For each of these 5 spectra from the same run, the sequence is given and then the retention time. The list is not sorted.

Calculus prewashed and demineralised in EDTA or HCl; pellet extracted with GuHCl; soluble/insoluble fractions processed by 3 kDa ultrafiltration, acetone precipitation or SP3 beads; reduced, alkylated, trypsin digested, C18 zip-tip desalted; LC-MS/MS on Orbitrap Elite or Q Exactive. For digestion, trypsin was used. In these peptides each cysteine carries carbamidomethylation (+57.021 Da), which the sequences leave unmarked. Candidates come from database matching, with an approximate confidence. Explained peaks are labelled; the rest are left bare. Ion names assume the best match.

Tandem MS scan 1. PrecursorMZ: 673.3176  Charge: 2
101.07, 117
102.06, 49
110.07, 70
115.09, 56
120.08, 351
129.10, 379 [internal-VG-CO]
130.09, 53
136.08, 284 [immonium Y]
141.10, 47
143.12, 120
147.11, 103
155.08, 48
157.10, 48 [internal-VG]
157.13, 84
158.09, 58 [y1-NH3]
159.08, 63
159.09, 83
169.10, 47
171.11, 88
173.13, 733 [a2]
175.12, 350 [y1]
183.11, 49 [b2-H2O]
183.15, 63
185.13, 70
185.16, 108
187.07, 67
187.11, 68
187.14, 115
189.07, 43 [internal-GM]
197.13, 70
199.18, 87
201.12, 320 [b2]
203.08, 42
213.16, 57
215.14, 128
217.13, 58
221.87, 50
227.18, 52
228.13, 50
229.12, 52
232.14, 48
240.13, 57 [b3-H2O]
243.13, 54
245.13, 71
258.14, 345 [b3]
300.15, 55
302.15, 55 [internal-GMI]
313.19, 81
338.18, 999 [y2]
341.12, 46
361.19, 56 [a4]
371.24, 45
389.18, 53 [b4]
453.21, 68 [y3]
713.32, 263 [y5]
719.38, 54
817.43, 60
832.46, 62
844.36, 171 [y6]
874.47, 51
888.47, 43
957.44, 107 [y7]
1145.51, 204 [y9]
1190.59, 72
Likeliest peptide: TVGMIMPYN[Deamidated]YR, 99%
RT (min): 38.0

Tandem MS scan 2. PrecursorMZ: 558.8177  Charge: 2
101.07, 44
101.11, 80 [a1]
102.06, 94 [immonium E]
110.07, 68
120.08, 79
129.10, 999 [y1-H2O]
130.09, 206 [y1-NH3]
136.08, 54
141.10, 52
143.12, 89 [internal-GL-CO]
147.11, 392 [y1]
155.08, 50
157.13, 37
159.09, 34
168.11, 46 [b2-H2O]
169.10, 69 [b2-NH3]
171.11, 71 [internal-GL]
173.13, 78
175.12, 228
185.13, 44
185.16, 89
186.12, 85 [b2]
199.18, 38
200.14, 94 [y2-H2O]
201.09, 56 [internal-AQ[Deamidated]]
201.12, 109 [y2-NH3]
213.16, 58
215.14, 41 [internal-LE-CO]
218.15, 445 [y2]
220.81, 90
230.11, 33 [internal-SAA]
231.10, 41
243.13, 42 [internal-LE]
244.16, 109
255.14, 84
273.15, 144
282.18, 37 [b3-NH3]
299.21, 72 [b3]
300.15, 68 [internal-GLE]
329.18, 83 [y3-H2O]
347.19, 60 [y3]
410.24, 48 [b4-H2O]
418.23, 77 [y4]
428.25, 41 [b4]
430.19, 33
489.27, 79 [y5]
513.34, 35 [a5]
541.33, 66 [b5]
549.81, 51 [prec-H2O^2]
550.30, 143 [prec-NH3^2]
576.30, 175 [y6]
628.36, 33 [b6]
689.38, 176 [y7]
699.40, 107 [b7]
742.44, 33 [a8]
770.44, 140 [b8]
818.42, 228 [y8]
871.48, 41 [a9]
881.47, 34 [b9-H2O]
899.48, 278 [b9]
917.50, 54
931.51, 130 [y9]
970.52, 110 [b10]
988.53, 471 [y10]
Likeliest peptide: KGLELSAAQ[Deamidated]AK, 99%
RT (min): 14.9

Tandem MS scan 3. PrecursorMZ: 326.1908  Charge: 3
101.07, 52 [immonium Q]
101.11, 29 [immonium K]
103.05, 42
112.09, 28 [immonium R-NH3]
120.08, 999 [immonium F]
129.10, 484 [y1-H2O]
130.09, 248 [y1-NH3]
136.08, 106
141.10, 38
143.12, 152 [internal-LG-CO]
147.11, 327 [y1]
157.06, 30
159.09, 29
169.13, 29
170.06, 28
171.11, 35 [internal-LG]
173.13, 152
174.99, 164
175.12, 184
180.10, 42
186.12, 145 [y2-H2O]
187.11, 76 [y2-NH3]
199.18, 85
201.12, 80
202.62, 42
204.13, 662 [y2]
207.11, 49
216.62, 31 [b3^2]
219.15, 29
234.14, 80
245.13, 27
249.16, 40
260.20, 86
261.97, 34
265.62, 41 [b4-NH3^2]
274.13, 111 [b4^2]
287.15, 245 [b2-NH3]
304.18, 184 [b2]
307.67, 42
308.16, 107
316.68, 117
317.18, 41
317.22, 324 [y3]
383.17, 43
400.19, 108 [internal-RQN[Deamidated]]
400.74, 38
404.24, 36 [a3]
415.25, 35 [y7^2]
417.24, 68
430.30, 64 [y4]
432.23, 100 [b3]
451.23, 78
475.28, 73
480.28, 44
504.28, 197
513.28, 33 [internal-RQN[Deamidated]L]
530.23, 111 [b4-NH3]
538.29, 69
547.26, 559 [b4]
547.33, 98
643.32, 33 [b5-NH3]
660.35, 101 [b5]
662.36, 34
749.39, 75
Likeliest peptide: FRQN[Deamidated]LLGK, 90%; or FRQ[Deamidated]NLLGK, 5%
The fragments leave the site open.
RT (min): 17.1

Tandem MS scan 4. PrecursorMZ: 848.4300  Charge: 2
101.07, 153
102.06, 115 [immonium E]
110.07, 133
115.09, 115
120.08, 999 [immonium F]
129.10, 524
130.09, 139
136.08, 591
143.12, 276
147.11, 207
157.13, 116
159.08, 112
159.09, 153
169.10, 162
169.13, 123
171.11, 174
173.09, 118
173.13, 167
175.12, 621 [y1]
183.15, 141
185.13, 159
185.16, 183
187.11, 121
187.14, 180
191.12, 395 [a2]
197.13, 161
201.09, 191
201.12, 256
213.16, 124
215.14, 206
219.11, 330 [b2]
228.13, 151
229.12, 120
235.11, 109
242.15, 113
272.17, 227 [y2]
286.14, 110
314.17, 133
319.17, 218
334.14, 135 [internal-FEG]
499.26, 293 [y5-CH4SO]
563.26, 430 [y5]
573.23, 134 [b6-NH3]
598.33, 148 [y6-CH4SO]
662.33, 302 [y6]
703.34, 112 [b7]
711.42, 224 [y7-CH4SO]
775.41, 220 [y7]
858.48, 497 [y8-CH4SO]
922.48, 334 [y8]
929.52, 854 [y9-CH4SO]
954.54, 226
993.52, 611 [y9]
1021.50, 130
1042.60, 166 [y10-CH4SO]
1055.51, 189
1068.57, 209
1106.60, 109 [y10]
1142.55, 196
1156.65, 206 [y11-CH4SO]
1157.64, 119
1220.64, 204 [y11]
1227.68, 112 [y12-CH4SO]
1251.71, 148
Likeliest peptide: AFEGANIAFLVGSM[Oxidation]PR, 99%
RT (min): 44.9

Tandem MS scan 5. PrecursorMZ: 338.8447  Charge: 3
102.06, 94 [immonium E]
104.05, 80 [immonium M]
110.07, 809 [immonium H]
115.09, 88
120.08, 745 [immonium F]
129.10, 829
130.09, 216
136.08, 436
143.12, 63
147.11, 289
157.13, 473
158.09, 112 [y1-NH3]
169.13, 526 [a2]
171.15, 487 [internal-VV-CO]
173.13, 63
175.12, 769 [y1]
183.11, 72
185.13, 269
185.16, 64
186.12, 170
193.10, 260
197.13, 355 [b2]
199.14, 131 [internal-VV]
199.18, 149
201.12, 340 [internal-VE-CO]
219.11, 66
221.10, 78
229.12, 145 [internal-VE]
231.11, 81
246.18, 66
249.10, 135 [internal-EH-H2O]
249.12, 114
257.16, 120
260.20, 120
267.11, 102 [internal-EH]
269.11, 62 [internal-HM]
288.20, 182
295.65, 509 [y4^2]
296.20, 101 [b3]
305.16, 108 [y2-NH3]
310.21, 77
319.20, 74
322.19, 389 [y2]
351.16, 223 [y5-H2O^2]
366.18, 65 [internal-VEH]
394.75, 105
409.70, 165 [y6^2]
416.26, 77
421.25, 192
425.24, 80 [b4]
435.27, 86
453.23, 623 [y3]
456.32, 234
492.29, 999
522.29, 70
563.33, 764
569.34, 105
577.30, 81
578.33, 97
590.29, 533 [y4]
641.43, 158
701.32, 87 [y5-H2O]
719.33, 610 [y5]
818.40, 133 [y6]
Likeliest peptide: PVVEHMFR, 99%
RT (min): 18.1